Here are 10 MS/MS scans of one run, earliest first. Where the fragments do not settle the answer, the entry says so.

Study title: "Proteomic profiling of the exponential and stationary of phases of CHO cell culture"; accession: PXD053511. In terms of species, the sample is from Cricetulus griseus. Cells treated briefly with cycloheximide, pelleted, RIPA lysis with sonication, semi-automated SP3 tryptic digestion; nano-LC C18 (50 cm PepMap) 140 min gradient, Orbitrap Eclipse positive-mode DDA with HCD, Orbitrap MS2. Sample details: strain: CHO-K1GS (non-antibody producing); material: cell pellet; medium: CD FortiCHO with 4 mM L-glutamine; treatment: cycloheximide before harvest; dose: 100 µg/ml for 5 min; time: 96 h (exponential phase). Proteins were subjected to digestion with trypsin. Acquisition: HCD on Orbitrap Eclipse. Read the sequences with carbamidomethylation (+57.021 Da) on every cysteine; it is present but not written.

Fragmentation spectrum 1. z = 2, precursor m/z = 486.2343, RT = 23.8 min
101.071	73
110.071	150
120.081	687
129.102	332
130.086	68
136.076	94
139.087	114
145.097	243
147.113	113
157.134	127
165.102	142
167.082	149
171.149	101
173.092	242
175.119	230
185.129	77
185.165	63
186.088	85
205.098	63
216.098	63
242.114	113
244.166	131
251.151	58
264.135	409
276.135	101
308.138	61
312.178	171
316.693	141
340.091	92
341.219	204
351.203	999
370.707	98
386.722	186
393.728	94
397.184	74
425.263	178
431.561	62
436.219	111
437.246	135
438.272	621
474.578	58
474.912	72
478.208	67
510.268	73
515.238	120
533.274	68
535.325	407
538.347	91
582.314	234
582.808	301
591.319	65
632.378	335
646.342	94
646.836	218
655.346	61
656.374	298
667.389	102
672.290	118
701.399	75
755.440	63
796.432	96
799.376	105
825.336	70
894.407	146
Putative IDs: no peptide assigned

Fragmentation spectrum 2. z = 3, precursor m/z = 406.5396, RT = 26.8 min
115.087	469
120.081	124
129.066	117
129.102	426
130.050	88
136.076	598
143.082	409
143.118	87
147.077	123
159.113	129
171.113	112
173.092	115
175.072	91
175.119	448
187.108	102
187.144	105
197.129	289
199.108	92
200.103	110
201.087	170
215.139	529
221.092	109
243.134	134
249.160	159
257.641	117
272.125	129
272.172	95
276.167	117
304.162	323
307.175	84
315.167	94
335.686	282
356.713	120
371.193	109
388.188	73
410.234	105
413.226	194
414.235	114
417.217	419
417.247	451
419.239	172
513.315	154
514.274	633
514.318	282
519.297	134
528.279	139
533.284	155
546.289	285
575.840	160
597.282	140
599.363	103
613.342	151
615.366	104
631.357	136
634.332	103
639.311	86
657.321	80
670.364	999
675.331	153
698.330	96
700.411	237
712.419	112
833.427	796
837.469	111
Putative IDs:
* AKDVEEELER (very high, 99%)
Cleavages seen: 7 of 9
Matched peaks:
115.087	469	n/a
120.081	124	n/a
129.066	117	n/a
129.102	426	n/a
130.050	88	n/a
136.076	598	n/a
143.082	409	n/a
143.118	87	n/a
147.077	123	n/a
159.113	129	n/a
171.113	112	n/a
173.092	115	n/a
175.072	91	n/a
175.119	448	y1
187.108	102	n/a
187.144	105	n/a
197.129	289	n/a
199.108	92	b4-NH3++
200.103	110	n/a
201.087	170	n/a
215.139	529	n/a
221.092	109	n/a
243.134	134	n/a
249.160	159	n/a
257.641	117	n/a
272.125	129	n/a
272.172	95	n/a
276.167	117	n/a
304.162	323	y2
307.175	84	n/a
315.167	94	b3
335.686	282	n/a
356.713	120	n/a
371.193	109	n/a
388.188	73	n/a
410.234	105	n/a
413.226	194	n/a
414.235	114	b4
417.217	419	n/a
417.247	451	y3
419.239	172	n/a
513.315	154	n/a
514.274	633	n/a
514.318	282	n/a
519.297	134	n/a
528.279	139	y4-H2O
533.284	155	n/a
546.289	285	y4
575.840	160	n/a
597.282	140	n/a
599.363	103	n/a
613.342	151	n/a
615.366	104	n/a
631.357	136	n/a
634.332	103	n/a
639.311	86	n/a
657.321	80	y5-H2O
670.364	999	n/a
675.331	153	y5
698.330	96	n/a
700.411	237	n/a
712.419	112	n/a
833.427	796	n/a
837.469	111	n/a
Apparently also in the isolation window: AAEIYGVTHTR [z=3] - 143.082 b2 | 272.125 b3 | 276.167 y2 | 413.226 y3 | 514.274 y4 | 613.342 y5 | 670.364 y6 | 833.427 y7

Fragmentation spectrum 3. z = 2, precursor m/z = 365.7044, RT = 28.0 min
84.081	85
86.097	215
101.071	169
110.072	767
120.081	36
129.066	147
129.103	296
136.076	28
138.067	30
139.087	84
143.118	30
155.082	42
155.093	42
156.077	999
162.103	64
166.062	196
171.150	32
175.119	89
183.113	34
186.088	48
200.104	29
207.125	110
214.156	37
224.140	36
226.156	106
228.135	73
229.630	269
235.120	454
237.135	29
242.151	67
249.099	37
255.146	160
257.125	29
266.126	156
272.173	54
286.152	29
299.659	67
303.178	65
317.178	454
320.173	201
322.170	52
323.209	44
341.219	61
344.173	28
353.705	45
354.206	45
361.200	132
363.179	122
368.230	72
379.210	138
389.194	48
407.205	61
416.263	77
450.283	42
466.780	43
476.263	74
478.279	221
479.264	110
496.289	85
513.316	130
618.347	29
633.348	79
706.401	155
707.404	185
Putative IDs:
* GAAGIWR (low, 40%)
Matched peaks:
84.081	85	n/a
86.097	215	imm(L/I)
101.071	169	a2
110.072	767	n/a
120.081	36	n/a
129.066	147	b2
129.103	296	n/a
136.076	28	n/a
138.067	30	n/a
139.087	84	n/a
143.118	30	n/a
155.082	42	n/a
155.093	42	n/a
156.077	999	n/a
162.103	64	n/a
166.062	196	n/a
171.150	32	n/a
175.119	89	y1
183.113	34	n/a
186.088	48	n/a
200.104	29	b3
207.125	110	n/a
214.156	37	n/a
224.140	36	n/a
226.156	106	n/a
228.135	73	n/a
229.630	269	n/a
235.120	454	n/a
237.135	29	n/a
242.151	67	n/a
249.099	37	n/a
255.146	160	n/a
257.125	29	b4
266.126	156	n/a
272.173	54	n/a
286.152	29	n/a
299.659	67	n/a
303.178	65	n/a
317.178	454	n/a
320.173	201	n/a
322.170	52	n/a
323.209	44	n/a
341.219	61	n/a
344.173	28	y2-NH3
353.705	45	n/a
354.206	45	n/a
361.200	132	y2
363.179	122	n/a
368.230	72	n/a
379.210	138	n/a
389.194	48	n/a
407.205	61	n/a
416.263	77	n/a
450.283	42	n/a
466.780	43	n/a
476.263	74	n/a
478.279	221	n/a
479.264	110	n/a
496.289	85	n/a
513.316	130	n/a
618.347	29	n/a
633.348	79	n/a
706.401	155	n/a
707.404	185	n/a

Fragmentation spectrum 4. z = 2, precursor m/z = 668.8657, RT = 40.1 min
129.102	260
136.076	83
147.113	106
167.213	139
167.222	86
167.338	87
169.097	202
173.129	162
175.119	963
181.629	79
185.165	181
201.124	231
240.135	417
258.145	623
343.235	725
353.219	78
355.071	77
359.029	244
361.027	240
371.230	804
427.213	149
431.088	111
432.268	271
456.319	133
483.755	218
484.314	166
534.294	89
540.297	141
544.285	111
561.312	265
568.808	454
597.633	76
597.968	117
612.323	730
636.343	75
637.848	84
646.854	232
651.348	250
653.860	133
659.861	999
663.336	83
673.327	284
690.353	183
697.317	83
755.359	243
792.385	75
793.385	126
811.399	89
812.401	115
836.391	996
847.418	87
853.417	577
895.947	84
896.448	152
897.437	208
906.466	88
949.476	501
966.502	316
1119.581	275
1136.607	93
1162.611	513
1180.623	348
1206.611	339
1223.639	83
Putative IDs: unassigned

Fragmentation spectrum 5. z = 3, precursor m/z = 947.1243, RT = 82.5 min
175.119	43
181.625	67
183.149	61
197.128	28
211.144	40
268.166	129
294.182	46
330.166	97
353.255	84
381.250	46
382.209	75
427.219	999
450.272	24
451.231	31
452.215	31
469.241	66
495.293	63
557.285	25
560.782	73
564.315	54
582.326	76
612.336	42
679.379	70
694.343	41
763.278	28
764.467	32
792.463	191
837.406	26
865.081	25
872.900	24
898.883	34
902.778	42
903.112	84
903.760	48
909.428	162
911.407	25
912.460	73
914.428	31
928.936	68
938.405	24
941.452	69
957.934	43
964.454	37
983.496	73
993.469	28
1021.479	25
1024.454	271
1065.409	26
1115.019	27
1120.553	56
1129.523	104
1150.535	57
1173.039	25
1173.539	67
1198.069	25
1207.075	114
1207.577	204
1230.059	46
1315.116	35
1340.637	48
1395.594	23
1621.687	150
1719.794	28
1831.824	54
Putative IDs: not identified

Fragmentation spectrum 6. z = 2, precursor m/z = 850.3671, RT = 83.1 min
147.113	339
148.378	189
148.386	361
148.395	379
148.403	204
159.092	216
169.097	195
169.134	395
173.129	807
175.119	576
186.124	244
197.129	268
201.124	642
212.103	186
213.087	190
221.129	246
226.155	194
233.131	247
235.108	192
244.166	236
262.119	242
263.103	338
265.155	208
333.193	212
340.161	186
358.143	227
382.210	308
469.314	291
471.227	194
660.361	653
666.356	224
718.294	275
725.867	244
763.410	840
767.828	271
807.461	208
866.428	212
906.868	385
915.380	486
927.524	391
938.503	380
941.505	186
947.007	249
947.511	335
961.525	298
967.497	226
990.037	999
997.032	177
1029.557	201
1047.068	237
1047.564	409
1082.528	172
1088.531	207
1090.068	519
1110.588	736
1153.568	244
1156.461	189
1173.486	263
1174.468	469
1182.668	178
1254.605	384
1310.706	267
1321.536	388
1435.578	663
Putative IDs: unassigned

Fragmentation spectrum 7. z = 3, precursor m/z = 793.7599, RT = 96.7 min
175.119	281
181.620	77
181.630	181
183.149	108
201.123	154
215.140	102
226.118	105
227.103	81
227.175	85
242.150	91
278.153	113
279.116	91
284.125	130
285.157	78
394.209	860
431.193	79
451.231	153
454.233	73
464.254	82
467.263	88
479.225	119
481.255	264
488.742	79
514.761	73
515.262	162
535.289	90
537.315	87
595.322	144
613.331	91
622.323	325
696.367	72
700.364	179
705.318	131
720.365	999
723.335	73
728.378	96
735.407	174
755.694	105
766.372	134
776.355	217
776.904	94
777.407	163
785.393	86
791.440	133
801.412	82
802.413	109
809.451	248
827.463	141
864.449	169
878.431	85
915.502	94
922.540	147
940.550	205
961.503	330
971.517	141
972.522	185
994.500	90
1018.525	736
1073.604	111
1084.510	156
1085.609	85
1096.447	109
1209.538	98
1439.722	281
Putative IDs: unidentified

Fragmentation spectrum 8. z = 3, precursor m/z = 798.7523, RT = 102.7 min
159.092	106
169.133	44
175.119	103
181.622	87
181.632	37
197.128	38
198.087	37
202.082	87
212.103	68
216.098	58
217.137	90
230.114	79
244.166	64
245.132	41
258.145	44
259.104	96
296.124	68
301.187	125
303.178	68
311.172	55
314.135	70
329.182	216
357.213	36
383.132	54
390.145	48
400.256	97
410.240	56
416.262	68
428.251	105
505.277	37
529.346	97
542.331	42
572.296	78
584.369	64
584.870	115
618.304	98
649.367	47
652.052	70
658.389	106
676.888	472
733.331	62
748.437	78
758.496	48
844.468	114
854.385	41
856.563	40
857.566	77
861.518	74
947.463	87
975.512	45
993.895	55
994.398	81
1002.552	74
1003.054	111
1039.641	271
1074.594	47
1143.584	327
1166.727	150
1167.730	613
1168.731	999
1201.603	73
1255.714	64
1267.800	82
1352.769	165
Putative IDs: no confident match
Part of the spectrum fits: NSGMPPGAAAIAVLPVTLDTPMNR [z=3] - 175.119 y1 | 202.082 b2 | 259.104 b3 | 390.145 b4 | 618.304 y5 | 733.331 y6 | 854.385 b10 | 947.463 y8 | 1143.584 y10

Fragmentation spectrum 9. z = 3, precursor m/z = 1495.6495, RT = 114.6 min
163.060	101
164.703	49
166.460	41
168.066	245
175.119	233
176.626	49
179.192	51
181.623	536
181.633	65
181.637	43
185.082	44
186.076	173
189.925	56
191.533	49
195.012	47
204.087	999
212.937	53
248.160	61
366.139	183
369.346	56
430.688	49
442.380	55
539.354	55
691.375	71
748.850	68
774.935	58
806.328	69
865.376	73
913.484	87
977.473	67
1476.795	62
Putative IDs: none found

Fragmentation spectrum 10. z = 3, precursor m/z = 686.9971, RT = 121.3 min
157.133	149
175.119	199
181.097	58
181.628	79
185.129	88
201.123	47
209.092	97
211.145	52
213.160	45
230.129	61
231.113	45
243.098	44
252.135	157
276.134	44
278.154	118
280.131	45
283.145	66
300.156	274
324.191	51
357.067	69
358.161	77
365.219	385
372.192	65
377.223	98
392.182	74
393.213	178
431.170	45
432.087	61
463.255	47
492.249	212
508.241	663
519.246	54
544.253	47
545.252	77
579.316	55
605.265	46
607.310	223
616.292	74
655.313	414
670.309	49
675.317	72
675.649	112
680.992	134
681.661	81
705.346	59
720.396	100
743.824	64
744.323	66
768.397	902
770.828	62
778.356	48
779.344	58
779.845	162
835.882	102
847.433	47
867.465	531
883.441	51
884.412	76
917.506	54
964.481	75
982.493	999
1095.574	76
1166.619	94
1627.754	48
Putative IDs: unknown